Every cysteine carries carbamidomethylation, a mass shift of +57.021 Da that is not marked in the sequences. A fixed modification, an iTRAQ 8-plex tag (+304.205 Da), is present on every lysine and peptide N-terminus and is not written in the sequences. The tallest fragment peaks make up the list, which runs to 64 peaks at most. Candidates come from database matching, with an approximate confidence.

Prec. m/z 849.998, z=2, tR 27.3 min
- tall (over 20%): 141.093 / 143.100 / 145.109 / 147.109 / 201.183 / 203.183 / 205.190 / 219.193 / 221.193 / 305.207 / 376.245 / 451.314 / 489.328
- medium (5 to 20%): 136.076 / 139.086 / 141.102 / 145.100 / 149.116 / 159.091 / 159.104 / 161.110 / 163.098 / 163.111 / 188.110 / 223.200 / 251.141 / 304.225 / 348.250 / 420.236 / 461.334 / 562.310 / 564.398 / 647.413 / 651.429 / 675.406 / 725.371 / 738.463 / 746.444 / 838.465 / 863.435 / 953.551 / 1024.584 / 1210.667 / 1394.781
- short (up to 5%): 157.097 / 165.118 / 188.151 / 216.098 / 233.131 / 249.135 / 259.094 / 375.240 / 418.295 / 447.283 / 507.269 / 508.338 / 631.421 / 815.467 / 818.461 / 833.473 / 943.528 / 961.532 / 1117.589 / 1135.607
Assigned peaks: 159.091: imm W, 305.207: intact tag, 348.250: a1, 376.245: b1, 451.314: y1, 461.334: a2, 489.328: b2, 564.398: y2, 647.413: a3, 651.429: y3, 675.406: b3, 738.463: y4, 746.444: b4, 815.467: b5-H2O, 833.473: b5, 943.528: b6-H2O, 953.551: y6, 961.532: b6, 1024.584: y7, 1117.589: b8-H2O, 1135.607: b8, 1210.667: y8
Leading candidate: ALWASQSSIK
Estimated probability: 99%
Not ruled out: none close
Modified residues: only the fixed ones | Formula: C63[13C]14H127N19[15N]2O21 | Monoisotopic mass: 1697.9926 Da | Share of listed intensity explained: 40% | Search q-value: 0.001 | Protein: Site-specific recombinase like (MAE_58370, B0JIV1) | Location: 81-90

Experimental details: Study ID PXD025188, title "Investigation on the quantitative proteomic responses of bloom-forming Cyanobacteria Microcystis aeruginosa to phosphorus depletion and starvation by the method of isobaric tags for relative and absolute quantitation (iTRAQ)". Species of origin: Microcystis aeruginosa. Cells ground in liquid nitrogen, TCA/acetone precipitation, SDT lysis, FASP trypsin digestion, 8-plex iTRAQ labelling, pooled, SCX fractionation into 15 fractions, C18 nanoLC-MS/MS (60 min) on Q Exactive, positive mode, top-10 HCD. Sample conditions: strain: FACHB-905; material: cells; medium: BG-11 with varied phosphorus; time: 7 days; mixed conditions: phosphorus 5.4 mg/L (2 replicates), 0.054 mg/L (3 replicates), 0 mg/L (3 replicates); fraction: SCX fraction 7. The digest was prepared with trypsin. Data were collected with HCD fragmentation on Q Exactive HF.